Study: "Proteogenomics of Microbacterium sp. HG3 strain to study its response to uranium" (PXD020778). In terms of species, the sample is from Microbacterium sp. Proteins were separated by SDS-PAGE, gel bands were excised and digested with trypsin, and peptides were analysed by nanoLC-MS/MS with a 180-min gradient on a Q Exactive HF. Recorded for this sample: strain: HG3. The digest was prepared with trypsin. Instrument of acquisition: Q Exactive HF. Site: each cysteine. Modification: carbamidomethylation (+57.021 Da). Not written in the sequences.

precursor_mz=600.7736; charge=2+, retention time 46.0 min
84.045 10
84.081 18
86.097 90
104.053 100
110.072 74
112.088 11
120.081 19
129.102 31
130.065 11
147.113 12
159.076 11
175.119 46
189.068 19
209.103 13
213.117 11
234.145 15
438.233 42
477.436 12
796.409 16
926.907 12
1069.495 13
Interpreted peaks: y1 = 147.113, y2 = 234.145, y4 = 438.233, y7 = 796.409, y10 = 1069.495, b2 = 189.068, y1-H2O = 129.102, imm E-H2O = 84.045, imm K-NH3 = 84.081, imm L/I = 86.097, imm M = 104.053, imm F = 120.081
Sequences that fit: {"MGSENMIGFSK": 0.99}
Molecular formula: C50H81N13O17S2
Matched intensity: 66%
Neutral mass: 1199.533 Da